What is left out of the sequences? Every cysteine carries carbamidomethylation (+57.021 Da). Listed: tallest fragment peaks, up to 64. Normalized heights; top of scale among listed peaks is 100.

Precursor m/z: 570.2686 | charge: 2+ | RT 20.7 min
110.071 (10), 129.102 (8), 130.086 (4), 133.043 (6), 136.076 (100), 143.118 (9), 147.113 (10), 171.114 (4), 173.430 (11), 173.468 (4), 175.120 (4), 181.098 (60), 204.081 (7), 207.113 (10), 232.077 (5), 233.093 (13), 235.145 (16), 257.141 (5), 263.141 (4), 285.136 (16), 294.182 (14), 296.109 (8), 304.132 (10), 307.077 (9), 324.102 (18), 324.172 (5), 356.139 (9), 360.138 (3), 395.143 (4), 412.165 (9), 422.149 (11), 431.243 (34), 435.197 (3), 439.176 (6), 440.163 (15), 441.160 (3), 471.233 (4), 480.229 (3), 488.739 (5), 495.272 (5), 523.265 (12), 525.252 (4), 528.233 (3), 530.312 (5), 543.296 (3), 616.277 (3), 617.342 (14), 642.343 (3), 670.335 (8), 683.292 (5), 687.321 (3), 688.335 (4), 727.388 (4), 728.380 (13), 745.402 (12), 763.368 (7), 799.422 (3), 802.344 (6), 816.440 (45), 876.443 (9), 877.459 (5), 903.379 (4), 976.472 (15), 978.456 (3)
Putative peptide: YCAQSVHFK (confident, 99%)
Calculated monoisotopic mass: 1138.5230 Da; Precursor mass error: -0.3 ppm; Explained intensity: 54%; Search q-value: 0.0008; Protein: Biotin synthase (bioB, Q8REU0); Protein positions: 107-115; Precursor neutral mass: 1138.523 Da; Order not shown by the fragments: none
Labelled peaks: 110.071 -> imm H, 129.102 -> y1-H2O, 130.086 -> y1-NH3, 133.043 -> imm C(cam), 136.076 -> imm Y, 147.113 -> y1, 204.081 -> int CA-CO, 232.077 -> int CA, 257.141 -> int HF-CO, 285.136 -> int HF, 294.182 -> y2, 296.109 -> a2, 324.102 -> b2, 360.138 -> int CAQ, 395.143 -> b3, 431.243 -> y3, 480.229 -> y8-NH3 2+, 488.739 -> y8 2+, 530.312 -> y4, 617.342 -> y5, 727.388 -> y6-H2O, 728.380 -> y6-NH3, 745.402 -> y6, 816.440 -> y7, 976.472 -> y8

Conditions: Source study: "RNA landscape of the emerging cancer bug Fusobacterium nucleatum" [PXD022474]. Derived from Fusobacterium nucleatum subsp. nucleatum ATCC 23726. Sample details: strain: ATCC 23726. Protein digestion was performed with trypsin. Data were collected with HCD fragmentation on Orbitrap Fusion.